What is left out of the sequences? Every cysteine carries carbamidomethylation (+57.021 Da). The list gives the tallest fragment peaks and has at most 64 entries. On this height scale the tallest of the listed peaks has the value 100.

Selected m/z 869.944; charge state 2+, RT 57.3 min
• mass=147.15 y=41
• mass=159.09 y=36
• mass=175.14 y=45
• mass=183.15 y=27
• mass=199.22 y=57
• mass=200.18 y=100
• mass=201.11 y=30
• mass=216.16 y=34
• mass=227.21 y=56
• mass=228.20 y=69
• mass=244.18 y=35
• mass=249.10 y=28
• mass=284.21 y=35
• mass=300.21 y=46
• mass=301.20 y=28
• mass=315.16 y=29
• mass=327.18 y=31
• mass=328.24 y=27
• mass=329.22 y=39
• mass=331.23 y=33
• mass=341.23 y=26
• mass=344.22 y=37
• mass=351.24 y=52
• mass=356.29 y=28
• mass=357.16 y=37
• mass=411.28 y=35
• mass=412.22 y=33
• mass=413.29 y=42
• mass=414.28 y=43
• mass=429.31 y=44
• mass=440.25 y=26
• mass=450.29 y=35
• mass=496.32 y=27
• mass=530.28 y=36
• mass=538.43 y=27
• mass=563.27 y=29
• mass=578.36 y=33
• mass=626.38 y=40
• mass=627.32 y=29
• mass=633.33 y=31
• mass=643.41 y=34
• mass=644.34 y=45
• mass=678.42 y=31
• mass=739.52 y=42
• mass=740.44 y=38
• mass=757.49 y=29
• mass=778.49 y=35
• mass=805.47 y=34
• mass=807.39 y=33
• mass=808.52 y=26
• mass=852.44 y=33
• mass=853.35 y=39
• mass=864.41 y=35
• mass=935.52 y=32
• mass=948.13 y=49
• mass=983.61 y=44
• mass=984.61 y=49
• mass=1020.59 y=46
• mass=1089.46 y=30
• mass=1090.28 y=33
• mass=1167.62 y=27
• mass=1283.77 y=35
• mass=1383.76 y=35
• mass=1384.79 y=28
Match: NLQDTFNQSLQVGFK
Chance of being right: 0.99
Mods: none
Calculated mass: 1737.8686 Da
Bond coverage: 9 of 14
Organism: Trypanosoma brucei
Fragment ions: y1 = 147.15, y3 = 351.24, y4 = 450.29, y5 = 578.36, y7 = 778.49, y9 = 1020.59, y10 = 1167.62, y12 = 1383.76, b2 = 228.20, b3 = 356.29, a2 = 200.18, y12 13C = 1384.79

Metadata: The sample was sourced from Trypanosoma brucei. Sample details: strain: procyclic form 29-13; material: mitochondrial extract; extract: streptavidin pulldown of biotinylated proteins; genotype: RESC6-TurboID, RESC14 RNAi. Proteins were subjected to digestion with trypsin. The instrument in this experiment was Orbitrap Fusion Lumos; ions were fragmented by HCD. Fragment tolerance: 0.5 m/z.